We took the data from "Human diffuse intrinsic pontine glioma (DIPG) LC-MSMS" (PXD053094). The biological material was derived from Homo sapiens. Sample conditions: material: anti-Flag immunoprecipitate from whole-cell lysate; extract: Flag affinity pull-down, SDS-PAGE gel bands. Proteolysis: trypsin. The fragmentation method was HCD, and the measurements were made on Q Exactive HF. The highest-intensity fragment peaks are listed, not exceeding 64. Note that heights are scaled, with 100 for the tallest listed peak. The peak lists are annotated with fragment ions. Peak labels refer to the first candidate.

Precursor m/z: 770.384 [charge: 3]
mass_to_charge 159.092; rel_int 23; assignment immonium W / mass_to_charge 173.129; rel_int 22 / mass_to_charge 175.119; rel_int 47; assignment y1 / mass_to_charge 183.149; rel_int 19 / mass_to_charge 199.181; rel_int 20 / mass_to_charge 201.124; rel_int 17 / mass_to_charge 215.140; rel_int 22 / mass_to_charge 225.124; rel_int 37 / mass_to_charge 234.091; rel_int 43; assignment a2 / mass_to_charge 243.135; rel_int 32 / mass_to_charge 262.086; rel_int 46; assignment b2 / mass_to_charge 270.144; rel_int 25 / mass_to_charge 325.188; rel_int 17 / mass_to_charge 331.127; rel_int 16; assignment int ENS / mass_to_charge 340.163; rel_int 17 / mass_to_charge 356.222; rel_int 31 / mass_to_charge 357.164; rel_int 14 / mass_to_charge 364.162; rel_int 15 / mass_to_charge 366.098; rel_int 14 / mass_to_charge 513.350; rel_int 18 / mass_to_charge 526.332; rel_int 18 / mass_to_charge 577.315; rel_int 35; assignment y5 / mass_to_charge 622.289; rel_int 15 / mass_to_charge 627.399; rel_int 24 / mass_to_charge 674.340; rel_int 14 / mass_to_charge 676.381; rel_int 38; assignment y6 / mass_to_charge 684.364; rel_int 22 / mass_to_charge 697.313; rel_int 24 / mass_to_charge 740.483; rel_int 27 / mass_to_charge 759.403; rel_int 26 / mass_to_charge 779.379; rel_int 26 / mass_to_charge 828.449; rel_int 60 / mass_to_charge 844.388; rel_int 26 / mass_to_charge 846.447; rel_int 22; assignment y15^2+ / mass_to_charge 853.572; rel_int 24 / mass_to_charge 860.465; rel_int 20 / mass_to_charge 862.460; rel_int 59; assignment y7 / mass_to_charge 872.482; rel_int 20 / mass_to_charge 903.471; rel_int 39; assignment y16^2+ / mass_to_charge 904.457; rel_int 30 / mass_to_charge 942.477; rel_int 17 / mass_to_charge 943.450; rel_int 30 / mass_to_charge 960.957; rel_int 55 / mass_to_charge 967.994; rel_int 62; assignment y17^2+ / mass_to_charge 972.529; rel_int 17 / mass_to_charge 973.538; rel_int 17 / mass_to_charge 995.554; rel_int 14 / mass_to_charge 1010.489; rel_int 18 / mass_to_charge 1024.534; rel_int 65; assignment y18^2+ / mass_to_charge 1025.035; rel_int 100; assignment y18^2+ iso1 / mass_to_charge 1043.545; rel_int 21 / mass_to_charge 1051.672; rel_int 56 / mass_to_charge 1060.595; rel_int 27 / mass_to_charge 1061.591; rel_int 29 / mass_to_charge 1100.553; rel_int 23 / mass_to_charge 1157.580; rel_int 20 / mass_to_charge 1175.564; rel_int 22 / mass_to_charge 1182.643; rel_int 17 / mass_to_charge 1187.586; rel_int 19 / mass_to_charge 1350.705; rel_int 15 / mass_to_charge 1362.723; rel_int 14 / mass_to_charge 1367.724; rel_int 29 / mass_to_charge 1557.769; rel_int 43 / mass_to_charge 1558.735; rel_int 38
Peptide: SC[Propionamide]LENSSRPTSTIWVSMLAR
Match confidence: weak
Could also be: none